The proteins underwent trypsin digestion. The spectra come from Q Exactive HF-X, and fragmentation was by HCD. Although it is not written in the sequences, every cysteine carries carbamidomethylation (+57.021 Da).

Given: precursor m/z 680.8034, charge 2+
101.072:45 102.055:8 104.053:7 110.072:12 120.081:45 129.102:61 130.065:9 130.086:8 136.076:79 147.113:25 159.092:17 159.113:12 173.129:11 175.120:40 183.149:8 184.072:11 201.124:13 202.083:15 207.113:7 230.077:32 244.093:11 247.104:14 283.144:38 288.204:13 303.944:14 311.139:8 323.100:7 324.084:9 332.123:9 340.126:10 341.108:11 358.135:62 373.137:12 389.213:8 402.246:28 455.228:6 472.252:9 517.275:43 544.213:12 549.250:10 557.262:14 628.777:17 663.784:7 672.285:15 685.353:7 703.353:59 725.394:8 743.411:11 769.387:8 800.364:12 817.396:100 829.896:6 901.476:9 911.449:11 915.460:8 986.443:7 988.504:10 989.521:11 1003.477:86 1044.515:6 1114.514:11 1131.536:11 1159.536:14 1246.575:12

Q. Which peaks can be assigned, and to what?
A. immonium Q 101.07 | immonium W 159.09 | y1 175.12 | a2 202.08 | b2 230.08 | int(DQ) 244.09 | y2 288.20 | b3-H2O 340.13 | b3-NH3 341.11 | b3 358.14 | y3 402.25 | y4 517.28 | b4 544.21 | y8-H2O++ 557.26 | y5 703.35 | y6-NH3 800.36 | y6 817.40 | y7-NH3 986.44 | y7 1003.48 | y8-NH3 1114.51 | y8 1131.54

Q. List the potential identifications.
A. NDQWNWDNIR
Conf.: very high

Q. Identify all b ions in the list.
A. b2, b3 and b4.

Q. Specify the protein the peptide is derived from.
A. Rho-associated protein kinase 2 (Rock2, P70336), residues 356 to 365.

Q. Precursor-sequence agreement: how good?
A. The computed m/z is 680.8051; the error is therefore -2.5 ppm.

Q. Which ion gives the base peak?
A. You are looking at y6 at m/z 817.396, which corresponds to the last 6 residues (NWDNIR), charge 1+.